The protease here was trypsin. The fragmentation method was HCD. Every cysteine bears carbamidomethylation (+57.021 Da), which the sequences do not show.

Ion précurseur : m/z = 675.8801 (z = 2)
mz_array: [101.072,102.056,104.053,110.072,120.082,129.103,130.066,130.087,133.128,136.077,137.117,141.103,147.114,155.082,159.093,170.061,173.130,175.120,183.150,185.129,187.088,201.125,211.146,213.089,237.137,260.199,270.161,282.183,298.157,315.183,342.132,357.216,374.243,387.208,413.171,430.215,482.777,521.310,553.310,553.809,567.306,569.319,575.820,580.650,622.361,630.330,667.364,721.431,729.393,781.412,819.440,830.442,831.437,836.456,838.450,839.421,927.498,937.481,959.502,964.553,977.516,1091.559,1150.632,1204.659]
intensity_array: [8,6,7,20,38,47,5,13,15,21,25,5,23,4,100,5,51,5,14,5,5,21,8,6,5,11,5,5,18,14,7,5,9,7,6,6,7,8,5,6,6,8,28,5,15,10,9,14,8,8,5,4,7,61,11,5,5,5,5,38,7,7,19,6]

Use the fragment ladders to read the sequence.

Precursor (2+) at m/z 675.8801: neutral mass 1349.746 Da.

y ladder, starting at 19.018 for water plus a proton, read from the C-terminus:
y1 147.114: +128.096 = K
y2 260.199: +113.085 = L/I
y3 374.243: +114.044 = N
y4 521.310: +147.067 = F
y5 622.361: +101.051 = T
y6 721.431: +99.070 = V
y7 836.456: +115.025 = D
y8 964.553: +128.097 = K
y9 1150.632: +186.079 = W
Going from the last y ion to the whole peptide (MH+): 200.12 = a gap that fits L/I + S, or T + V (order open)

The b series is read from the N-terminus and starts from a proton (1.007):
b2 201.125: +200.118 = a gap that fits L/I + S, or T + V (order open)
b3 387.208: +186.083 = W
b5 630.330: +243.122 = a gap that fits D + K, or R + S (order open)
b6 729.393: +99.063 = V
b7 830.442: +101.049 = T
b8 977.516: +147.074 = F
b9 1091.559: +114.043 = N
Between the last b ion and the whole peptide (MH+ - H2O): 241.18 = a gap that fits K + L/I (order open)

So far the sequence reads <200.118>WKDVTFNLK, with masses in place of the unread parts. Mass does not tell L from I, so L stands for either.

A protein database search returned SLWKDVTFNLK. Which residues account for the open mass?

- SL: calculated 200.116, observed 200.118
Peptide mass: 1349.734 Da (calculated).

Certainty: confident
Peak labels: y1 147.114 | y2 260.199 | y3 374.243 | y4 521.310 | y5 622.361 | y6 721.431 | y7 836.456 | y8 964.553 | y8(2+) 482.777 | y9 1150.632 | y9(2+) 575.820 | b2 201.125 | b3 387.208 | b5 630.330 | b6 729.393 | b7 830.442 | b8 977.516 | b9 1091.559 | y1-18 129.103 | y1-17 130.087 | y3-17 357.216 | y9-17(2+) 567.306 | b8-18 959.502 | a2 173.130 | parent-17(2+) 667.364 | int WK 315.183 | int WKD 430.215 | immonium F 120.082 | immonium W 159.093